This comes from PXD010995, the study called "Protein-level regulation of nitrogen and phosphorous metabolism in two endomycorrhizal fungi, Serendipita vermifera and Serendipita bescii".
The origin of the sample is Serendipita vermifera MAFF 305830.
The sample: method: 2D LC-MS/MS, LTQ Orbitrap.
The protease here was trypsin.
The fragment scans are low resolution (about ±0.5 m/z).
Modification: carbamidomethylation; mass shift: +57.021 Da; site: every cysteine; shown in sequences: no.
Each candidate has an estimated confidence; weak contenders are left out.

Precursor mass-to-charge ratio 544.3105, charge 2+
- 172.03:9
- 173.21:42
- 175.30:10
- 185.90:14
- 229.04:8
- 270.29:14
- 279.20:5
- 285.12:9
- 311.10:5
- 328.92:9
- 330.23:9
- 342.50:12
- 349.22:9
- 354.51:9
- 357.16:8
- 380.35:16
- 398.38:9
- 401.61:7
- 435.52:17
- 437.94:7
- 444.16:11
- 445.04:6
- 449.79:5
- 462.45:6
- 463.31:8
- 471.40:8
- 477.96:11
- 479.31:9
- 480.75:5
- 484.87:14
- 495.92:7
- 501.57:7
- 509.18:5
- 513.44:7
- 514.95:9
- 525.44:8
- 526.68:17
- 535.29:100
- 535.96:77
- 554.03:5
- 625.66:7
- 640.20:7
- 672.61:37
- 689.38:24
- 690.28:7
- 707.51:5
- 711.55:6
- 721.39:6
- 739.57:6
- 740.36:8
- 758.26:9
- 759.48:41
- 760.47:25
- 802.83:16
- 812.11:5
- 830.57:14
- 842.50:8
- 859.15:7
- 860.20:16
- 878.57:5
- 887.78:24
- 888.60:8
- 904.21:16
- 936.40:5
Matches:
- SLGASPLLSSR, probability 99%
Theoretical neutral mass: 1086.6033 Da | Error: +2.9 ppm | Bonds covered: 8 of 10 | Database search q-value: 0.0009
Fragment ions: 175.30 -> y1; 349.22 -> y3; 462.45 -> y4; 672.61 -> y6; 759.48 -> y7; 380.35 -> y7++; 830.57 -> y8; 887.78 -> y9; 513.44 -> b6; 739.57 -> b8; 398.38 -> b5-H2O; 173.21 -> a2; 711.55 -> a8; 535.29 -> precursor-H2O++; 760.47 -> y7 isotope; 888.60 -> y9 isotope